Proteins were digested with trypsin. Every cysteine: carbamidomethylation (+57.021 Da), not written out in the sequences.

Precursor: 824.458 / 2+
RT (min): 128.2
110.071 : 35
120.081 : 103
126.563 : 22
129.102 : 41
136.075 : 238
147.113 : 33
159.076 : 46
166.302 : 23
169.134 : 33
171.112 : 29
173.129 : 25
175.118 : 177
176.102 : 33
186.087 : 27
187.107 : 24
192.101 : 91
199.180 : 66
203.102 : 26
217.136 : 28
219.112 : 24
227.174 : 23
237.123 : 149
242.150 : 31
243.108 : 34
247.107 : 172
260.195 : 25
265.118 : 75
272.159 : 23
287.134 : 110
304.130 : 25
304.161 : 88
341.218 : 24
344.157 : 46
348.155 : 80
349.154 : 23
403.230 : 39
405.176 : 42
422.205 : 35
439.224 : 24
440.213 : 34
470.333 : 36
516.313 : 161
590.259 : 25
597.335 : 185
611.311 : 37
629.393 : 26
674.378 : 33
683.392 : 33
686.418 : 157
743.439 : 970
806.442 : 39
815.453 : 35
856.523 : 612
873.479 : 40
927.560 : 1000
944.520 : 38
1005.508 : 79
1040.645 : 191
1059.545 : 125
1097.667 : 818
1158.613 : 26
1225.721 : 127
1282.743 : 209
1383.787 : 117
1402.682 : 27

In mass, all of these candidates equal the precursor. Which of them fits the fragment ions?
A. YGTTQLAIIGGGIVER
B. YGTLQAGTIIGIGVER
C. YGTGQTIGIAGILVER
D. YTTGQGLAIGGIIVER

Choice D (YTTGQGLAIGGIIVER).

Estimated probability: 99%
Peaks accounted for: y1 175.12, y2 304.16, y3 403.23, y4 516.31, y5 629.39, y6 686.42, y7 743.44, y8 856.52, y9 927.56, y10 1040.65, y11 1097.67, y12 1225.72, y13 1282.74, y14 1383.79, b2 265.12, y2-NH3 287.13, y14-H2O++ 683.39, b2-H2O 247.11, b3-H2O 348.16, b4-H2O 405.18, b6-H2O 590.26, a2 237.12, p-H2O++ 815.45, int(TG) 159.08, int(GL) 171.11, int(GQ) 186.09, int(II-CO) 199.18, int(TT) 203.10, int(II) 227.17, int(GLA) 242.15, int(GQG) 243.11, int(IGGI) 341.22, int(TGQG) 344.16, immonium Y 136.08